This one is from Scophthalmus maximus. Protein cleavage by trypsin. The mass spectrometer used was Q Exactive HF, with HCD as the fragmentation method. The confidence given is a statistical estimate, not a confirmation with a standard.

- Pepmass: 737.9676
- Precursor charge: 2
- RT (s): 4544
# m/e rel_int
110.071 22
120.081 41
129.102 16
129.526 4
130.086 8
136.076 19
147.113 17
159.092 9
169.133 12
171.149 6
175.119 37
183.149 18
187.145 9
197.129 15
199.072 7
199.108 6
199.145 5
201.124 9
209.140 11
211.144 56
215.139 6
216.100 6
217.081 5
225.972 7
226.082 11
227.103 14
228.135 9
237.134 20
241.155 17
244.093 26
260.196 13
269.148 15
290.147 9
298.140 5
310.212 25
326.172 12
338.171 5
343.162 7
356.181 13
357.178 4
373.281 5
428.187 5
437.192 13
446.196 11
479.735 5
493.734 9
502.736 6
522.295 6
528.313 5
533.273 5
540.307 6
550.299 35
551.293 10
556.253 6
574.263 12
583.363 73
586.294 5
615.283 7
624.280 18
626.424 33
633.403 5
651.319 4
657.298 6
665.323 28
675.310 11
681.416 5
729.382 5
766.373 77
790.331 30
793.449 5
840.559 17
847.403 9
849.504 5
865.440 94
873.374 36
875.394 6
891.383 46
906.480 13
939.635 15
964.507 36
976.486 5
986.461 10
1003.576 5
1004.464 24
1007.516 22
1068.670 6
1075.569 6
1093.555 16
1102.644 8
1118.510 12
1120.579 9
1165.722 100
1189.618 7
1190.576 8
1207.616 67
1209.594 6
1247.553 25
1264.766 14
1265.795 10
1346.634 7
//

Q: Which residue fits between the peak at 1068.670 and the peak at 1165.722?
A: The step is 97.052; proline (P) has residue mass 97.053 and matches it.

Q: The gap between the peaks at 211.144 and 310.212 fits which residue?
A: The observed gap, 99.068, agrees with the residue mass of valine (V), 99.068.

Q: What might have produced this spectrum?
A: IPVPEVTLPGVILK (0.99)

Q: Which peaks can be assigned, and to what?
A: {"129.102": "y1-H2O", "130.086": "y1-NH3", "147.113": "y1", "183.149": "a2", "211.144": "b2", "260.196": "y2", "310.212": "b3", "326.172": "internal VPE", "373.281": "y3", "522.295": "internal PVPEV", "540.307": "internal PEVTL", "583.363": "y11++", "626.424": "y6", "681.416": "y13++", "840.559": "y8", "849.504": "b8", "939.635": "y9", "1003.576": "b10", "1068.670": "y10", "1102.644": "b11", "1165.722": "y11", "1264.766": "y12"}
Likely also present: HVSSYTDTINEVVTDFIDR, charge 3, m/z 737.69; its peaks: y1 175.119, b2 237.134, y2 290.147, y4 550.299, b5 574.263, y5 665.323, b6 675.310, y6 766.373, b7 790.331, y7 865.440, b8 891.383, y8 964.507, b9 1004.464, y9 1093.555, b10 1118.510, b11 1247.553